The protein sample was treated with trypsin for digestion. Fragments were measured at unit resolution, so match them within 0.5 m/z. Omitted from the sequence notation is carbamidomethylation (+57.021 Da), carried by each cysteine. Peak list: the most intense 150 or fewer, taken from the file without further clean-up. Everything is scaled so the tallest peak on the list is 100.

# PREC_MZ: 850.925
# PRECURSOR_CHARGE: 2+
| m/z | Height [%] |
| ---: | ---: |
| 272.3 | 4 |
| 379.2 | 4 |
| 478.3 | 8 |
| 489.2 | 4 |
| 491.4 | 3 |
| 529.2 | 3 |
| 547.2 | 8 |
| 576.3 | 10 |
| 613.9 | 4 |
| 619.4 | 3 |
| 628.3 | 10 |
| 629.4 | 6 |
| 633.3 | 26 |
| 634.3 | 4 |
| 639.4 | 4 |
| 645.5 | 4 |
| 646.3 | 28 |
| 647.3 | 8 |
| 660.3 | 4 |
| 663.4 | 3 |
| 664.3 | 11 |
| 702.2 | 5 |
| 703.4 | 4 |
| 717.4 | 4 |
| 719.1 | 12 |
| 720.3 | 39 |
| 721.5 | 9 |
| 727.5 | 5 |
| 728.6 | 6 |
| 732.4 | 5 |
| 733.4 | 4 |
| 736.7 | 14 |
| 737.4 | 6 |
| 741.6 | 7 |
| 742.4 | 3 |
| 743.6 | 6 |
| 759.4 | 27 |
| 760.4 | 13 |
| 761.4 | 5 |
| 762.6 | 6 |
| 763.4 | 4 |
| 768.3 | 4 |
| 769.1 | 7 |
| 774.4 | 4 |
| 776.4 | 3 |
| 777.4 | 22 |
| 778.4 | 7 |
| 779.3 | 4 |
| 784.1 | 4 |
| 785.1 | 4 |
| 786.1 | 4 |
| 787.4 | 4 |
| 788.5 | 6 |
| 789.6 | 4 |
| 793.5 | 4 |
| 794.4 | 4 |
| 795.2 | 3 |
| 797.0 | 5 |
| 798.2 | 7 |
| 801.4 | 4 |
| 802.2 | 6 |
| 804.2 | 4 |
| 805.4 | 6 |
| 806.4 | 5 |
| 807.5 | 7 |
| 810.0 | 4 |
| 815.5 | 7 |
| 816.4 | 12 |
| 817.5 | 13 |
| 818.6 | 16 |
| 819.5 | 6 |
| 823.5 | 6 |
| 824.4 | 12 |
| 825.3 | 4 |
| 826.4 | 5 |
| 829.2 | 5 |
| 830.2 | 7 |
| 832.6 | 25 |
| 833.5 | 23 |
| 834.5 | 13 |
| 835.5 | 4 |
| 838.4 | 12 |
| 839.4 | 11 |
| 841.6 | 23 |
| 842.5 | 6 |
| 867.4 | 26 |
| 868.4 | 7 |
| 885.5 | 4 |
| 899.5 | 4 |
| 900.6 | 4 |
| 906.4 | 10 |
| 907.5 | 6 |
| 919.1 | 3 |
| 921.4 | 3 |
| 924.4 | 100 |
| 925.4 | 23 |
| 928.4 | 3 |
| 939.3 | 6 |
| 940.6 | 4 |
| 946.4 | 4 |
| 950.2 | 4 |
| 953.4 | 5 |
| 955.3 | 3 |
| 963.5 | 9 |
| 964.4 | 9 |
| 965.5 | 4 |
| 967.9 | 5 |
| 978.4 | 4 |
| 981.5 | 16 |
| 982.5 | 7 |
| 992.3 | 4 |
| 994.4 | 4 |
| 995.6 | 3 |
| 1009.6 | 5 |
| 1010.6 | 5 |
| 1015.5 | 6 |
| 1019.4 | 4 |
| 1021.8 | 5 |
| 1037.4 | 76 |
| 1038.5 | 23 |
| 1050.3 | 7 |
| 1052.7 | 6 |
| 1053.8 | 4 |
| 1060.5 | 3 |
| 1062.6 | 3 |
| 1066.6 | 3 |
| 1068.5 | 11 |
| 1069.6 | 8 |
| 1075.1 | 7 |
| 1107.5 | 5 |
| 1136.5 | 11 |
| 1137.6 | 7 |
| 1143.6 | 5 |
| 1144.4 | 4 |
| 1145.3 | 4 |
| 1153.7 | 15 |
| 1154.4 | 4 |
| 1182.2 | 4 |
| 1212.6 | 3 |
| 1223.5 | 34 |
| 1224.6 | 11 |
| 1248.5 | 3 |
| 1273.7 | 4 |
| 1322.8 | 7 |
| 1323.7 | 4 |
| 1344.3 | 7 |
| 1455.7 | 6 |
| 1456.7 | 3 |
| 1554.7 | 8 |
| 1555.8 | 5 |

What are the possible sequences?
TYNVSVIGFSGSENVK (prob. 99%)

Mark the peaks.
924.4 (y9); 1037.4 (y10); 720.3 (y7); 1223.5 (y12); 646.3 (b6-H2O); 759.4 (b7-H2O); 867.4 (y8); 633.3 (y6); 1038.5 (y10 isotope); 925.4 (y9 isotope); 777.4 (b7); 981.5 (b9); 816.4 (b8-H2O); 719.1 (y14++); 1068.5 (b10); 1224.6 (y12 isotope); 664.3 (b6); 1136.5 (y11); 906.4 (y9-H2O); 576.3 (y5); 963.5 (b9-H2O); 964.4 (b9-NH3); 721.5 (y7 isotope); 478.3 (b4); 1554.7 (b15); 547.2 (b5-H2O); 1069.6 (b10 isotope); 982.5 (b9 isotope); 778.4 (b7 isotope); 1137.6 (y11 isotope); 868.4 (y8 isotope); 1322.8 (y13); 907.5 (y9-H2O isotope); 1455.7 (b14); 1555.8 (b15 isotope); 1107.5 (b11-H2O); 379.2 (b3); 965.5 (b9-NH3 isotope); 489.2 (y4); 634.3 (y6 isotope); 1212.6 (b12); 1456.7 (b14 isotope)

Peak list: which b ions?
b3, b4, b6, b7, b9, b10, b12, b14 and b15.

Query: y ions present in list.
y4, y5, y6, y7, y8, y9, y10, y11, y12, y13 and y14.